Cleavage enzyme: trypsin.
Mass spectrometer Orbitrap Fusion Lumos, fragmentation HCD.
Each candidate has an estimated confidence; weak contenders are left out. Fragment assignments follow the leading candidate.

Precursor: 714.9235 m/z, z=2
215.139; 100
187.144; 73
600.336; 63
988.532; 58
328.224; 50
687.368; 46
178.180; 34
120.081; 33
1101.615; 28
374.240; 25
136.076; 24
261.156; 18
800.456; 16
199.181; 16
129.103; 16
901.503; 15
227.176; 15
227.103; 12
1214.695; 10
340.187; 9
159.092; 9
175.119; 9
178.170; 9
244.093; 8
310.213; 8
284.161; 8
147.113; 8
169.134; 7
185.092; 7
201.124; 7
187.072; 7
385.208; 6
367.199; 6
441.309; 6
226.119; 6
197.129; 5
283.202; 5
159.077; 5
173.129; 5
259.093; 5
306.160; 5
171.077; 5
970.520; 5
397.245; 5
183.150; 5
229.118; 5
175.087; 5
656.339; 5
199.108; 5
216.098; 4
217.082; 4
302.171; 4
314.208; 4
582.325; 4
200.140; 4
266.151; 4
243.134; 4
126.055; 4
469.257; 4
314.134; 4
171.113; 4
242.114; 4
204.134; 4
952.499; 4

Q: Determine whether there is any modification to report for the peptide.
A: No, there is none to report.

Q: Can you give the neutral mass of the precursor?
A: 1427.832 Da [(m/z − 1.00728) × 2].

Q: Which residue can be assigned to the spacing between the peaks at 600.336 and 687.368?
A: The residue mass of serine (S) is 87.032, which matches the gap of 87.032.

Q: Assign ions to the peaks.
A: 147.113 (y1); 204.134 (y2); 261.156 (y3); 374.240 (y4); 600.336 (y6); 687.368 (y7); 800.456 (y8); 901.503 (y9); 988.532 (y10); 1101.615 (y11); 1214.695 (y12); 215.139 (b2); 328.224 (b3); 441.309 (b4); 129.103 (y1-H2O); 582.325 (y6-H2O); 970.520 (y10-H2O); 197.129 (b2-H2O); 310.213 (b3-H2O); 187.144 (a2); 171.113 (internal LG); 173.129 (internal LS-CO); 185.092 (internal SP); 199.108 (internal PE-CO); 199.181 (internal LL-CO); 201.124 (internal LS); 227.103 (internal PE); 227.176 (internal LL); 243.134 (internal EL); 284.161 (internal LST-H2O); 302.171 (internal LST); 314.134 (internal SPE); 314.208 (internal LLS); 340.187 (internal PEL)

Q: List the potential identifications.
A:
* TLLLSTLSPELGGK, probability 99%

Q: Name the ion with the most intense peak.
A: It is b2 at m/z 215.139: the first 2 residues (TL), charge 1+.